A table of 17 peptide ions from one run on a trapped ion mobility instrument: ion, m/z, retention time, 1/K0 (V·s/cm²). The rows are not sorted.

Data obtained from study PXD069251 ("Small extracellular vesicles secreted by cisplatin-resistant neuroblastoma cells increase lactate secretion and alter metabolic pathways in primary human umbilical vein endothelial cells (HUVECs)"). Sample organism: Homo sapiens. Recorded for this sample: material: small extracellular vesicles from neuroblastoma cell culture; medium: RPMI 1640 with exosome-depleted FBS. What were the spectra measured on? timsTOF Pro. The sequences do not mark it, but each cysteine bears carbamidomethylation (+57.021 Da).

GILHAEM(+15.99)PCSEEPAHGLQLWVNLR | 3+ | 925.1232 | 39.5 min | 1.017
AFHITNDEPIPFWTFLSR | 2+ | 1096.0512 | 54.9 min | 1.216
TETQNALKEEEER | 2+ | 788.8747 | 11.4 min | 1.085
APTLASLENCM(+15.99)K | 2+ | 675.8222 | 24.4 min | 0.953
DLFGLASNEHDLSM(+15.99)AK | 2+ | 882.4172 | 34.7 min | 1.182
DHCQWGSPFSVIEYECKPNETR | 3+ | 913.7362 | 37.0 min | 1.015
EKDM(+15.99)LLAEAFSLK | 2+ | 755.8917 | 38.3 min | 1.027
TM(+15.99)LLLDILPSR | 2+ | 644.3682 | 47.3 min | 0.941
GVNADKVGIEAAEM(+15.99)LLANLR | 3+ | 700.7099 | 53.1 min | 0.989
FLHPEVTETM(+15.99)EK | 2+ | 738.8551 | 18.0 min | 1.017
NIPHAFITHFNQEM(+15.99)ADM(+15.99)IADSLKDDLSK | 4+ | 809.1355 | 42.4 min | 1.018
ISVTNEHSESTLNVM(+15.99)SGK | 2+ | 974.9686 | 17.8 min | 1.122
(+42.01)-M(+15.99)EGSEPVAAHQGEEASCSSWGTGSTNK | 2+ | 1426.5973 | 21.6 min | 1.251
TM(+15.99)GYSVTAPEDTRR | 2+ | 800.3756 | 14.2 min | 1.018
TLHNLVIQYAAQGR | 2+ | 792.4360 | 27.6 min | 1.069
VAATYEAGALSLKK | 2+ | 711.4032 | 21.6 min | 1.043
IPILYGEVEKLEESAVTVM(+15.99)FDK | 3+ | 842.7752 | 54.1 min | 1.081